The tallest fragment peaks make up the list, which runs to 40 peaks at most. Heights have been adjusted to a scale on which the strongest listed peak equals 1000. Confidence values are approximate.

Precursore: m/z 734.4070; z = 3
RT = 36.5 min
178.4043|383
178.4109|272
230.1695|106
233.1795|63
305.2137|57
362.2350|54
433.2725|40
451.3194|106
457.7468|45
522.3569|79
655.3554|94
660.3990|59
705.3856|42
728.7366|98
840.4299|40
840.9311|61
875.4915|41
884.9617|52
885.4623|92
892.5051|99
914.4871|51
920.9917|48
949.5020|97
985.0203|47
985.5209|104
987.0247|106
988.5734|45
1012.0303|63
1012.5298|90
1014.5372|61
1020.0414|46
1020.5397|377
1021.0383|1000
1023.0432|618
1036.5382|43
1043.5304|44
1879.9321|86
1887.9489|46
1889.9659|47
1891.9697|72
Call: (+304.21)-GAGTGGLGLAVEGPSEAK(+304.21) plus a sodium ion in place of a proton (+21.982 Da), site not determined
Match confidence: good
From protein: Filamin-A (FLNA, P21333); Position in protein: 1382-1399; Measured neutral mass: 2200.199 Da
Peak labels: whole tag 305.2137 | b(1) 362.2350 | b(2) 433.2725 | y(1) 451.3194 | y(2) 522.3569 | y(10)-NH3^2+ 655.3554 | b(6) 705.3856 | precursor-NH3^3+ 728.7366 | b(8) 875.4915 | y(6) 892.5051 | b(9) 988.5734 | y(7) 1043.5304

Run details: The sample was obtained from Homo sapiens. Protease: trypsin. Acquired on Orbitrap Fusion Lumos with HCD.